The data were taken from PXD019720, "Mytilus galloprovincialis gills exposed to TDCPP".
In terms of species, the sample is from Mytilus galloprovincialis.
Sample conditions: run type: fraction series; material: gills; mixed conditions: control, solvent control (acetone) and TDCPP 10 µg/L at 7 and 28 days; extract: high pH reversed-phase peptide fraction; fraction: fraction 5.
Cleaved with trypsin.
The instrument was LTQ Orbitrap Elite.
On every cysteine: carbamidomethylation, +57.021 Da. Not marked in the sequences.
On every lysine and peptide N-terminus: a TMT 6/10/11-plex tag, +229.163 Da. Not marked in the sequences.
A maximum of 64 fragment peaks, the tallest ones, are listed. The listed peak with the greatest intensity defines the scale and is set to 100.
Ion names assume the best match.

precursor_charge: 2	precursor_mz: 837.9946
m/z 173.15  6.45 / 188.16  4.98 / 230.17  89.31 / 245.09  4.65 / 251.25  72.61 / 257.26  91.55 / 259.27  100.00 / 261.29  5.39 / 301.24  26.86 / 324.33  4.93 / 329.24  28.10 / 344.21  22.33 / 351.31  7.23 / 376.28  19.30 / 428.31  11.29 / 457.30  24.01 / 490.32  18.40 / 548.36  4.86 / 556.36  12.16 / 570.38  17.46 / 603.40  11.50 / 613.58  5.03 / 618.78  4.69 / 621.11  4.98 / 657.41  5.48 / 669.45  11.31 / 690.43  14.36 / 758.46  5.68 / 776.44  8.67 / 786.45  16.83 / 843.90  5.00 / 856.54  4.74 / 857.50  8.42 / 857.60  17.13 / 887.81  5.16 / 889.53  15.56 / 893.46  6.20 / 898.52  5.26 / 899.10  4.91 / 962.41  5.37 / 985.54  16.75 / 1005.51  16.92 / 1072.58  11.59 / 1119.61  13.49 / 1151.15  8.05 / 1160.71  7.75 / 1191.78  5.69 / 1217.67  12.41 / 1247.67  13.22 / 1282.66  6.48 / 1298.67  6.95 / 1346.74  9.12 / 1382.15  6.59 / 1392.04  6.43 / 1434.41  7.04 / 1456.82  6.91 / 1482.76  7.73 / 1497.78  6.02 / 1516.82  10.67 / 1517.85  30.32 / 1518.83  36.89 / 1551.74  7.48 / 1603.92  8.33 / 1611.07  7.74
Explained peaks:
376.28: y1+ +K
490.32: y2+ +N
603.40: y3+ +L
690.43: y4+ +S
889.53: y6+ +AQ
1119.61: y8+ +TE
1247.67: y9+ +Q
1346.74: y10+ +V
329.24: b1+ +V
428.31: b2+ +V
556.36: b3+ +Q
657.41: b4+ +T
786.45: b5+ +E
857.50: b6+ +A
985.54: b7+ +Q
1072.58: b8+ +S
301.24: a1+
758.46: a5+
230.17: whole tag
Suggested sequence: VVQTEAQSLNK (0.99)
Modified residues: only the fixed ones; Monoisotopic mass: 1673.9718 Da; Precursor error: +1.7 ppm; Matched intensity: 34%; Cleavages seen: 10 of 10; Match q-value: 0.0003